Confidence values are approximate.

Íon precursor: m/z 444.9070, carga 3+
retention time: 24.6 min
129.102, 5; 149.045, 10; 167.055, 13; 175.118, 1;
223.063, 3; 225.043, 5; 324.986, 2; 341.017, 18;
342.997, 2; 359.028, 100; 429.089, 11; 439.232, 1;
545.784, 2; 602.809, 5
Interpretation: KNLIDRETGMR
Reliability: 0.90
Next best: nothing close
Modified residues: none | Calculated mass: 1331.6980 Da | Explained intensity: 5% | Backbone bonds with an ion: 3 of 10 | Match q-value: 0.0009 | Organism: Homo sapiens | Measured neutral mass: 1331.699 Da
Peak annotations:
129.102, 5 (?); 149.045, 10 (?); 167.055, 13 (?); 175.118, 1 (y1);
223.063, 3 (?); 225.043, 5 (?); 324.986, 2 (?); 341.017, 18 (?);
342.997, 2 (?); 359.028, 100 (?); 429.089, 11 (?); 439.232, 1 (precursor-NH3+++);
545.784, 2 (y9++); 602.809, 5 (y10++)

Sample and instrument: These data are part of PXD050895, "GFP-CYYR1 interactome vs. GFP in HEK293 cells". Species: Homo sapiens. Recorded for this sample: strain: HEK293; material: cell lysate; extract: GFP-Trap affinity pull-down. Enzyme used for proteolysis: trypsin. Spectra from Q Exactive HF-X, fragmentation method HCD.